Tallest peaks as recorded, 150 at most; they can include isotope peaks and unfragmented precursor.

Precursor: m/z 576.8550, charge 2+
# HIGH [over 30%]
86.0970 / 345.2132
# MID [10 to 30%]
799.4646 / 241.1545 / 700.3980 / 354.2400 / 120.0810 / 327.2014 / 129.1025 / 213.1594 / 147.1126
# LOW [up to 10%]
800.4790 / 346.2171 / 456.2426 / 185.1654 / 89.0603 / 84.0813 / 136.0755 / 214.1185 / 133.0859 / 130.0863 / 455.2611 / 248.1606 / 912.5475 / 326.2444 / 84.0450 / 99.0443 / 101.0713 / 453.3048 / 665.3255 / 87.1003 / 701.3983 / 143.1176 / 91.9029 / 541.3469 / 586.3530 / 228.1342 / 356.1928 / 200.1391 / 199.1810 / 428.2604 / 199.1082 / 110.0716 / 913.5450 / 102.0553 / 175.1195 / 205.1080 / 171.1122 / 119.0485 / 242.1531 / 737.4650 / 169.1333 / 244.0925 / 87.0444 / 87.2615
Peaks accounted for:
| m/z | ion |
|---|---|
| 147.1126 | y1 +K |
| 248.1606 | y2 +T |
| 345.2132 | y3 +P |
| 586.3530 | y5 +LQ |
| 700.3980 | y6 +N |
| 799.4646 | y7 +V |
| 912.5475 | y8 +I |
| 241.1545 | b2 +[+27.9949]-LV |
| 354.2400 | b3 +I |
| 453.3048 | b4 +V |
| 129.1025 | y1-18 |
| 130.0863 | y1-17 |
| 327.2014 | y3-18 |
| 455.2611 | y4-18 |
| 456.2426 | y4-17 |
| 213.1594 | a2 |
| 326.2444 | a3 |
| 171.1122 | int PT-28 |
| 199.1082 | int PT |
| 200.1391 | int NL-28 |
| 214.1185 | int VN |
| 228.1342 | int NL |
| 356.1928 | int NLQ |
| 84.0450 | immonium Q-17 |
| 84.0813 | immonium K-17 |
| 86.0970 | immonium L/I |
| 101.0713 | immonium Q |
| 87.1003 | immonium L/I+i |
| 346.2171 | y3+i |
| 701.3983 | y6+i |
| 913.5450 | y8+i |
Best hit: [+27.9949]-LVIVNLQPTK
Estimated confidence: fairly confident, 90%
Could also be: none found
Molecular formula: C53H93N13O15; Explained intensity: 78%; Backbone bonds with an ion: 7 of 9; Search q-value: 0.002; From protein: NAD-dependent protein deacylase sirtuin-6 (SIRT6, Q8N6T7); Species: Homo sapiens; Neutral mass: 1151.695 Da; Order taken from the database: L1-V2, L6-Q7

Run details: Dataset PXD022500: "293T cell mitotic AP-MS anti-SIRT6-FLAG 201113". The sample originates from Homo sapiens. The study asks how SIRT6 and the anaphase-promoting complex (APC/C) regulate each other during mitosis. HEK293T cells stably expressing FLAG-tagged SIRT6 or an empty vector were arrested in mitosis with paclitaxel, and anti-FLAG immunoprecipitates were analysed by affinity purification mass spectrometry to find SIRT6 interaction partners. Experimental condition: strain: HEK293T; material: cells; treatment: paclitaxel (mitotic arrest); time: mitosis; medium: DMEM with 10% fetal bovine serum; extract: anti-FLAG immunoprecipitation, in-gel digest. The peptides come from proteins digested with trypsin. Spectra were recorded on Q Exactive HF using HCD fragmentation.